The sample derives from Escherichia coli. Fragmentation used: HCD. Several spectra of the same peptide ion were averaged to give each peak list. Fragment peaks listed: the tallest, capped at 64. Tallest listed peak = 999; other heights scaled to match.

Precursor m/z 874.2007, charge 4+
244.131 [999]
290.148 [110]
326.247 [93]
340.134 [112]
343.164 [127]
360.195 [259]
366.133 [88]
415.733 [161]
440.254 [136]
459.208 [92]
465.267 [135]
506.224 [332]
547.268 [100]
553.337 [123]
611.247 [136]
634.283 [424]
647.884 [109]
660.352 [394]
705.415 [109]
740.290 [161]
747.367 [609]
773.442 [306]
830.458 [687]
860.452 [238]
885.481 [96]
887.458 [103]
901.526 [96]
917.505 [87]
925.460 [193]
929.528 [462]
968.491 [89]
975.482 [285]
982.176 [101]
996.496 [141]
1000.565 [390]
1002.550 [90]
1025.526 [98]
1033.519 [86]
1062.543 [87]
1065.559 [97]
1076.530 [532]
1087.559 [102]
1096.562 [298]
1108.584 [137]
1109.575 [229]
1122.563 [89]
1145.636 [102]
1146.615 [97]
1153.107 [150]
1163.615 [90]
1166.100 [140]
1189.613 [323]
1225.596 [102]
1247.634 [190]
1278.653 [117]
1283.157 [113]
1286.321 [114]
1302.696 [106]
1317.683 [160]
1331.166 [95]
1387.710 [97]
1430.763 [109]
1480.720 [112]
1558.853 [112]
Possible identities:
- RNEFIIGVAYDSDIDQVKQILTDIIQSEDR	near certain
Mods: none
Elemental formula: C152H245N41O53
Theoretical neutral mass: 3492.7736 Da
Bonds covered: 20 of 29
Marked peaks:
m/z 830.458: b7
m/z 747.367: y6
m/z 1076.530: y9
m/z 929.528: b8
m/z 634.283: y5
m/z 660.352: b5
m/z 1000.565: b9
m/z 506.224: y4
m/z 1189.613: y10
m/z 773.442: b6
m/z 1096.562: b19(2+)
m/z 975.482: y8
m/z 860.452: y7
m/z 1247.634: y21(2+)
m/z 415.733: b7(2+)
m/z 1317.683: b23(2+)
m/z 1153.107: b20(2+)
m/z 1166.100: y20(2+)
m/z 1108.584: y19(2+)
m/z 465.267: b8(2+)
m/z 343.164: internal DQV
m/z 1278.653: b11
m/z 1283.157: y22(2+)
m/z 1558.853: y13
m/z 1480.720: b13
m/z 290.148: y2
m/z 1430.763: y12
m/z 1302.696: y11
m/z 1087.559: b19-18(2+)
m/z 547.268: b4
m/z 1146.615: b10-17
m/z 901.526: a8
m/z 968.491: b17(2+)
m/z 366.133: internal YDS